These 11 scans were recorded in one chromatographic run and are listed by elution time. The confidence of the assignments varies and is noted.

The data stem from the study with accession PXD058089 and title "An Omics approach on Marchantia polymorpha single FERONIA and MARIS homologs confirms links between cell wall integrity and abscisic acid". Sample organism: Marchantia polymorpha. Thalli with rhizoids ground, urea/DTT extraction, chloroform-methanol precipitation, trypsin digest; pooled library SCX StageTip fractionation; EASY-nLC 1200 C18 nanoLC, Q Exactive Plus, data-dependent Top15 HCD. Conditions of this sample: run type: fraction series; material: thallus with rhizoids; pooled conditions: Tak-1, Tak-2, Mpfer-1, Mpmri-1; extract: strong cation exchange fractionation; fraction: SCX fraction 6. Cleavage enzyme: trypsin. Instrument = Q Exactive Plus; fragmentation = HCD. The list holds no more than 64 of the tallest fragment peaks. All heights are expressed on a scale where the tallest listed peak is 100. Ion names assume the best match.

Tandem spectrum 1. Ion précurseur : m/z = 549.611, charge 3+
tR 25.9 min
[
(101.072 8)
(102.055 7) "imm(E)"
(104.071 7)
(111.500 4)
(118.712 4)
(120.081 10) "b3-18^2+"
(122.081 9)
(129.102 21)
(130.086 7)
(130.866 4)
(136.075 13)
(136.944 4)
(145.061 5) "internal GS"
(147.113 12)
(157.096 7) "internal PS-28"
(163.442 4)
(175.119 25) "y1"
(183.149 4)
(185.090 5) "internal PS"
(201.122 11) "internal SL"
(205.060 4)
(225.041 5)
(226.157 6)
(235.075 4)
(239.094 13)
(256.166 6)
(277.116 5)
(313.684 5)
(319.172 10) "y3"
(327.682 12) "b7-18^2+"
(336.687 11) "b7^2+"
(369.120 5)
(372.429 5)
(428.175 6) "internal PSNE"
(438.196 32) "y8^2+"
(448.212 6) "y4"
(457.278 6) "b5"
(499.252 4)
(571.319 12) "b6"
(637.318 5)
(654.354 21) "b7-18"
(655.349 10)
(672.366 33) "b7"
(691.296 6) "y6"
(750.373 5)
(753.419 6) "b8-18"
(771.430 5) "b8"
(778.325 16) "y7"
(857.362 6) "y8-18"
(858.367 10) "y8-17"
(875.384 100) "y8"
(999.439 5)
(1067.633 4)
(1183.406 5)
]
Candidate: KAGSLNTVPSNEEGSR picked at isotope +1
P(correct): 99%
Other possibilities: none

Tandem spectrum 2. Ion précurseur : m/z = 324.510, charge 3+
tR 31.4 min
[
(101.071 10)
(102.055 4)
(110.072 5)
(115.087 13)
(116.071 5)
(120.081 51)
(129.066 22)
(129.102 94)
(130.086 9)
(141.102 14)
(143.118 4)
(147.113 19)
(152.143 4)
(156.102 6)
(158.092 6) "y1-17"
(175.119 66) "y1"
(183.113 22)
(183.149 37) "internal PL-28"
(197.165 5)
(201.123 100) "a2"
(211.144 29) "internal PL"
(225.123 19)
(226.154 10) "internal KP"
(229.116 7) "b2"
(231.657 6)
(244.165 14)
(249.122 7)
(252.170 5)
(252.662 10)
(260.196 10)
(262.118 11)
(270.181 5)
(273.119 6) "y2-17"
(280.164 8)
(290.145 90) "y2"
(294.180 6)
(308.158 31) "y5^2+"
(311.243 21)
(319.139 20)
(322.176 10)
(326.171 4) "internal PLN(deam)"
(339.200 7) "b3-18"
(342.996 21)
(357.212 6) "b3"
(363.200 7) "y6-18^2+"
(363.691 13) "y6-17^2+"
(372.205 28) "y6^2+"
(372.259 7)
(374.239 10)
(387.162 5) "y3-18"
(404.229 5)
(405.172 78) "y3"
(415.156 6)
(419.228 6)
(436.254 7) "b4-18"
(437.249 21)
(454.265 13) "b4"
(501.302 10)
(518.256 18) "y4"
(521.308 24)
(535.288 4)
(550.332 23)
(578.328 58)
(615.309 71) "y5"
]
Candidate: DLKPLN(deam)DR
P(correct): 99%
Other possibilities: none

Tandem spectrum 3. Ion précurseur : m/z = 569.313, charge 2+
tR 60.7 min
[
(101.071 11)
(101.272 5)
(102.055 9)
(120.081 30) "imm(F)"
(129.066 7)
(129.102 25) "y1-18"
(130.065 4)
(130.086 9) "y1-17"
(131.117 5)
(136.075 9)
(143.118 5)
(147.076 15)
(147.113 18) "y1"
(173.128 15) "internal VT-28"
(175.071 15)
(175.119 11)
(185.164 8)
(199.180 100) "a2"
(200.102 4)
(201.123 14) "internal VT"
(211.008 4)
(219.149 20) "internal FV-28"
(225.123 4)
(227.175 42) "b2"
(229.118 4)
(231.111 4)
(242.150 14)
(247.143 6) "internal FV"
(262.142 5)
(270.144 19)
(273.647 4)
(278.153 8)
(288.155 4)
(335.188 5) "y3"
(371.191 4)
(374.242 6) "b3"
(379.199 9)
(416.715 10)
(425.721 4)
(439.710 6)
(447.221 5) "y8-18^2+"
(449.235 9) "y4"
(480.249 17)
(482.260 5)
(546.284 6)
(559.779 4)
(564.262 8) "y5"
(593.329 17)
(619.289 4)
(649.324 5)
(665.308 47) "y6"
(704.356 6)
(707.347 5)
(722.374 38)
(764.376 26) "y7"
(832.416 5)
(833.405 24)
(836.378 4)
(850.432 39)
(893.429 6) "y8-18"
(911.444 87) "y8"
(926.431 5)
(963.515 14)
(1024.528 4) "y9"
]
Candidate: LIFVTN(deam)NSTK
P(correct): 95%
Other possibilities: LIFVTNN(deam)STK (5%)

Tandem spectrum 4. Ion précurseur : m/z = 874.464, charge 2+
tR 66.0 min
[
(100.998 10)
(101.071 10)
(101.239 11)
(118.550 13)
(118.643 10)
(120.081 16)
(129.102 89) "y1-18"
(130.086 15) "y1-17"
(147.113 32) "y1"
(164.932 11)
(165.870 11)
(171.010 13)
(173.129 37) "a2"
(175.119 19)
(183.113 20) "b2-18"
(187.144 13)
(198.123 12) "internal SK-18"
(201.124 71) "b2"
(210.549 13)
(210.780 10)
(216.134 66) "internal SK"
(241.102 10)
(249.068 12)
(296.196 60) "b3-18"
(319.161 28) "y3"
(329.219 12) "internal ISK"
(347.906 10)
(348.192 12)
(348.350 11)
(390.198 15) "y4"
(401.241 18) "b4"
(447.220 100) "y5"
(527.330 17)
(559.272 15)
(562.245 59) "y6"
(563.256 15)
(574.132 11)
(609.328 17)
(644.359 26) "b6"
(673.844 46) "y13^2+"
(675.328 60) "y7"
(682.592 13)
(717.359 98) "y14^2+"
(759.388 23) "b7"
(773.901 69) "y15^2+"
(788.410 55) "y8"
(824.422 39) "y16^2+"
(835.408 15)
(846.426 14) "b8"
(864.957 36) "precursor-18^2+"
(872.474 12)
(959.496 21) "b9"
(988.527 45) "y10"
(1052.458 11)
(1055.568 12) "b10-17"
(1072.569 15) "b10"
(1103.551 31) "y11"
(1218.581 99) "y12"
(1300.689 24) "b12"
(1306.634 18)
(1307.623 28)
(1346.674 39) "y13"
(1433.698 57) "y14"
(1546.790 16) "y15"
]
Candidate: VTISKDDSIILDGAGDK picked at isotope +1
P(correct): 99%
Other possibilities: none

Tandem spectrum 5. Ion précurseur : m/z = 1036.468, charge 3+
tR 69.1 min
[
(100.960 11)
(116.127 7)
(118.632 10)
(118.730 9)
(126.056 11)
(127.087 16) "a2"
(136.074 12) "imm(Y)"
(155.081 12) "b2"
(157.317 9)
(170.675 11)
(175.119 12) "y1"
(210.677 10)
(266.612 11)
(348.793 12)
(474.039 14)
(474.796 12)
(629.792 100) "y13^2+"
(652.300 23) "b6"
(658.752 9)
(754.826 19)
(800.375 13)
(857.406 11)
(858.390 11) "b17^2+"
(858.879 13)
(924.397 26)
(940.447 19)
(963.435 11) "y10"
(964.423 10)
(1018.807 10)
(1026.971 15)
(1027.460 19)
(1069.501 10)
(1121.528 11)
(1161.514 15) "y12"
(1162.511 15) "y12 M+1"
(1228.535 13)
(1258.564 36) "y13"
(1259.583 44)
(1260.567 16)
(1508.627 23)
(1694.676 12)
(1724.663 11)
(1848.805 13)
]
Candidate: GPPDERPPPGPGGPYDEMPPTGPGGYGGQDR picked at isotope +3
P(correct): 60%
Other possibilities: none

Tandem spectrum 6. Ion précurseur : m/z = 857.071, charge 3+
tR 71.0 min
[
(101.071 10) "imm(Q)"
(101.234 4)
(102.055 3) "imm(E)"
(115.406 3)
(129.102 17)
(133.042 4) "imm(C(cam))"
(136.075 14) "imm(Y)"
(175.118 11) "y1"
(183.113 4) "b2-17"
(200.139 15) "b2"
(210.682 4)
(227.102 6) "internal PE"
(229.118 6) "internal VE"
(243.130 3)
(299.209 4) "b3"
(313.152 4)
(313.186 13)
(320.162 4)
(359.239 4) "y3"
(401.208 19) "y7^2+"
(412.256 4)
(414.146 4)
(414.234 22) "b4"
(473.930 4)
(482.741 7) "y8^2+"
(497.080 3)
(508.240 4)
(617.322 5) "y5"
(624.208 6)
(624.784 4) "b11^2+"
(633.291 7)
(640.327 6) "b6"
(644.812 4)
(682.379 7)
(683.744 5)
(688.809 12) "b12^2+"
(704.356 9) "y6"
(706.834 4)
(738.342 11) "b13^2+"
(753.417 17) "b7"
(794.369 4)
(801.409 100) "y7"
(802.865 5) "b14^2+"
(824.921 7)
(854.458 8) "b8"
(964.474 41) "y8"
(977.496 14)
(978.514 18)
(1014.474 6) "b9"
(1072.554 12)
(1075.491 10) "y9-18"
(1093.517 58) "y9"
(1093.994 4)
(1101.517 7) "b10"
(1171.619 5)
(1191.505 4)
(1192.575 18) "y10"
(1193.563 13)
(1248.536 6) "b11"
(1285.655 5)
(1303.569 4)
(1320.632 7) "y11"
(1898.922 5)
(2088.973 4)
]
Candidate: AKVDPELTC(cam)SM(ox)QVEYPSEELAR picked at isotope +1
P(correct): 99%
Other possibilities: none

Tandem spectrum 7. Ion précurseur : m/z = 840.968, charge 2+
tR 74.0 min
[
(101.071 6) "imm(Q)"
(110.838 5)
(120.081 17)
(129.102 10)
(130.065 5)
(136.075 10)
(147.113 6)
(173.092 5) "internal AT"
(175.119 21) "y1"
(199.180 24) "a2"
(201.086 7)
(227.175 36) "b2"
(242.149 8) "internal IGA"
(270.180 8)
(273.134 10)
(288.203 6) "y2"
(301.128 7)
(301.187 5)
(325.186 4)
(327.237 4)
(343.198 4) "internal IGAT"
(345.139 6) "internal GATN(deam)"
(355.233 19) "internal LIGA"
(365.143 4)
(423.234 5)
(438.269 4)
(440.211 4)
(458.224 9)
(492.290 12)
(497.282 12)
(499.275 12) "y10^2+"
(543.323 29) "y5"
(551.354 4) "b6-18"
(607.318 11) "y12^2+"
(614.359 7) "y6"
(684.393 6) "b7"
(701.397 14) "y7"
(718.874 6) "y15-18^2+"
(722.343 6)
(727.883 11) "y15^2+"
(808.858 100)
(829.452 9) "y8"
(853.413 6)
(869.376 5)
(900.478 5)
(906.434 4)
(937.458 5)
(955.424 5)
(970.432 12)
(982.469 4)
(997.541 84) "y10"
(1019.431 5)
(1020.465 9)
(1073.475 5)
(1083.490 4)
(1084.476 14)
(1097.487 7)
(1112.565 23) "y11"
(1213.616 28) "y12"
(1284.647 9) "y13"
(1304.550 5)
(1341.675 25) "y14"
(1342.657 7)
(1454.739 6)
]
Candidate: LLIGATN(deam)PAQSAPGTIR
P(correct): 99%
Other possibilities: none

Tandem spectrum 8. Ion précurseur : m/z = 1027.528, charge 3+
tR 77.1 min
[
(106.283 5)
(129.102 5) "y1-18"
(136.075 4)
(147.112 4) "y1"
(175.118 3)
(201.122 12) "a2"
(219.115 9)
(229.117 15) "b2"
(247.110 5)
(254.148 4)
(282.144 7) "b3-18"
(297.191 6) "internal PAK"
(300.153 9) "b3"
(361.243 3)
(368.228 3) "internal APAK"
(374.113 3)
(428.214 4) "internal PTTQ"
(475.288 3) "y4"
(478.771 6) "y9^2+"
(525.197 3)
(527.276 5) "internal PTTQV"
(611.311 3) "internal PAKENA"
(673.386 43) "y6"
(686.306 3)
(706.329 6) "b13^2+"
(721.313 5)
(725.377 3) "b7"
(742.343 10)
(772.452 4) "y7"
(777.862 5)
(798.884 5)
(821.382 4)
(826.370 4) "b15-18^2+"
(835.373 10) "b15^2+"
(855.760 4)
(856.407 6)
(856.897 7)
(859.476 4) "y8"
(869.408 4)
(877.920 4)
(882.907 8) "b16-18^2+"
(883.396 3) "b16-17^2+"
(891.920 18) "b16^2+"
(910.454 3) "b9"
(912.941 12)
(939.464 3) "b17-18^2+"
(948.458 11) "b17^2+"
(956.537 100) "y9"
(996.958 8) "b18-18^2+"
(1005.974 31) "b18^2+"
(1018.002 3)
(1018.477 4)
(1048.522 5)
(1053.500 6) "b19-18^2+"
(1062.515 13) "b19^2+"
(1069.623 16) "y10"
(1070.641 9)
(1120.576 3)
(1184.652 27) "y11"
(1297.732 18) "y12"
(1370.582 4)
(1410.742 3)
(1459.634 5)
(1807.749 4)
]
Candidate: EVAPAKENAKEEDEEILDLPSVPTTQVK picked at isotope +1
P(correct): 99%
Other possibilities: none

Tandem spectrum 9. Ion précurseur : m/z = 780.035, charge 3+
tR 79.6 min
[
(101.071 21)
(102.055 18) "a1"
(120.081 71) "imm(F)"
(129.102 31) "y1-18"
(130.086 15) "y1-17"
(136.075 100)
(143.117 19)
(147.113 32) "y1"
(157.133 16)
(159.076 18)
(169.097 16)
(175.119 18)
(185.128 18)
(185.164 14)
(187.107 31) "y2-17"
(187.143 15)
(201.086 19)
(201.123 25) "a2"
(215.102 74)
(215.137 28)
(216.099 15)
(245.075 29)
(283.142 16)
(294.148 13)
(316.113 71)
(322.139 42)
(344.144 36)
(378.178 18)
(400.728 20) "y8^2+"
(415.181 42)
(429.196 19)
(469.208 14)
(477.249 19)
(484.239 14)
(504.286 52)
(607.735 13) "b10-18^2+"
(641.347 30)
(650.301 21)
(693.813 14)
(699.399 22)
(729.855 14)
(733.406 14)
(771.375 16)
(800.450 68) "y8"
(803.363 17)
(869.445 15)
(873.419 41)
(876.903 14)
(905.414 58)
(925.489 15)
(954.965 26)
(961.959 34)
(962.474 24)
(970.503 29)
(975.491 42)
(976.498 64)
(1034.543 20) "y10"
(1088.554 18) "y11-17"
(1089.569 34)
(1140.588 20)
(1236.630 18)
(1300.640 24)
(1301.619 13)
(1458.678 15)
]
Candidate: EVNHM(ox)C(cam)PFNSASFPDSLAIGK picked at isotope +1
P(correct): 40%
Other possibilities: DEAADVAETSAVVEDLTEKAM(ox)K (15%)

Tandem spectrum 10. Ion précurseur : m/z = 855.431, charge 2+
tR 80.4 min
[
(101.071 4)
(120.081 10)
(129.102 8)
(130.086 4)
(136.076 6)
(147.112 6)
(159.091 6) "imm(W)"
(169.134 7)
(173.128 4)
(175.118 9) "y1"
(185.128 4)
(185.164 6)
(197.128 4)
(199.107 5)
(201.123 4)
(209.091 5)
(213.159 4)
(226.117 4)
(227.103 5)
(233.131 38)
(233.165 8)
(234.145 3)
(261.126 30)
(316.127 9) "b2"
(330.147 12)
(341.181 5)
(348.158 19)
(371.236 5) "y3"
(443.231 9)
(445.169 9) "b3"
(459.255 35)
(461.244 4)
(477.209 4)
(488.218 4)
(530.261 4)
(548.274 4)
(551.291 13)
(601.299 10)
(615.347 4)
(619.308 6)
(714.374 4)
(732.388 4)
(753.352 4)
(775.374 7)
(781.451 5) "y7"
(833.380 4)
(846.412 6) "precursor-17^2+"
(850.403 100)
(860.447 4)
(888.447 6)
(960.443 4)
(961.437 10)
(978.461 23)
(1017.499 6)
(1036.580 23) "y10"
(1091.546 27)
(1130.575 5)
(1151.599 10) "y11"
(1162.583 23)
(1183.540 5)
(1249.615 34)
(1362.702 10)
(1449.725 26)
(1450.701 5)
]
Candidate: WEEIDPASPLAEPVR picked at isotope +1
P(correct): 70%
Other possibilities: none

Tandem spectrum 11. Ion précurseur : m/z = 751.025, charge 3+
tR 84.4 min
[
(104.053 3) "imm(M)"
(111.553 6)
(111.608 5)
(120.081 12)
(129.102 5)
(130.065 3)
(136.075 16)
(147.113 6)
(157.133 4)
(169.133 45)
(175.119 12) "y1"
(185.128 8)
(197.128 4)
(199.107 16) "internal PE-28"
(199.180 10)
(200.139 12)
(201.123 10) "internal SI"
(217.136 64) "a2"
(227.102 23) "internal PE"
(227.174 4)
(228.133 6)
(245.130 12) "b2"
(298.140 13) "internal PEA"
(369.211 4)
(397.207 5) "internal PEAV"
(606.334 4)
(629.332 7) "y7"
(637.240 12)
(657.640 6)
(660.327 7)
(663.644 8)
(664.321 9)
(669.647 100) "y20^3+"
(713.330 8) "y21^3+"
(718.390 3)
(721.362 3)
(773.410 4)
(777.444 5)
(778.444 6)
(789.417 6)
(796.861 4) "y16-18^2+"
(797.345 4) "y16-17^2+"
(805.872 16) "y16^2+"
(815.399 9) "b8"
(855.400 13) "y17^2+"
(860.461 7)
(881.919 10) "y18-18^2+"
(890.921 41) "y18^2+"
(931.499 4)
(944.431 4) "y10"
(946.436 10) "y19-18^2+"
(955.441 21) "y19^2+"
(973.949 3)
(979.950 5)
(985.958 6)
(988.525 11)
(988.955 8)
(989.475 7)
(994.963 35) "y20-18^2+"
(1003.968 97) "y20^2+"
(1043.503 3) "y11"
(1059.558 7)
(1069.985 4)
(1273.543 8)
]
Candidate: IMPEAVSSIEIVEGEGGPGSVR plus a calcium ion in place of two protons (+37.947 Da), site not determined
P(correct): 40%
Other possibilities: none